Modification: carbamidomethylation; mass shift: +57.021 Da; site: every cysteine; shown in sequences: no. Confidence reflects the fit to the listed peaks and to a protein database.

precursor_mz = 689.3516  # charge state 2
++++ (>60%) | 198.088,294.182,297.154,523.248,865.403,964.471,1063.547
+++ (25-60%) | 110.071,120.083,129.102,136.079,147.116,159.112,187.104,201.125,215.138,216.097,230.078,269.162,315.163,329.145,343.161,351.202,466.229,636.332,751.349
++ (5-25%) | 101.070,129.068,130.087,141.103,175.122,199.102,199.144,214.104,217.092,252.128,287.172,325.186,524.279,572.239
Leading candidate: GASVVVNDLGGDFK
Match probability: 99%
Other candidates: none found
Elemental formula: C60H96N16O21 | Explained intensity: 68% | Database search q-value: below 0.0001 | Protein's organism: Oryctolagus cuniculus | Precursor neutral mass: 1376.689 Da
Peaks accounted for: 294.182 (y2), 466.229 (y4), 523.248 (y5), 636.332 (y6), 751.349 (y7), 865.403 (y8), 964.471 (y9), 1063.547 (y10), 129.068 (b2), 216.097 (b3), 315.163 (b4), 129.102 (y1-18), 130.087 (y1-17), 198.088 (b3-18), 297.154 (b4-18), 101.070 (a2), 287.172 (a4), 199.144 (int VV), 230.078 (int ND), 329.145 (int VND), 343.161 (int NDL), 120.083 (imm F)

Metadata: The sample was sourced from Oryctolagus cuniculus cuniculus. The study asks whether 18 generations of selection for daily growth in a paternal rabbit line changed seminal traits, seminal plasma and sperm proteome, and fertility, comparing two groups re-derived from vitrified embryos. This dataset is the spectral library for spermatozoon membrane proteins, built from a pool of all membrane samples. Pooled sperm membrane protein extracts resolved by 1D SDS-PAGE, 5 gel slices in-gel trypsin digested; nanoLC C18 30-min gradient on TripleTOF 5600, data-dependent acquisition for SWATH spectral library. Recorded for this sample: strain: paternal line R; material: spermatozoa. The proteins underwent trypsin digestion. Spectrometer: TripleTOF 5600.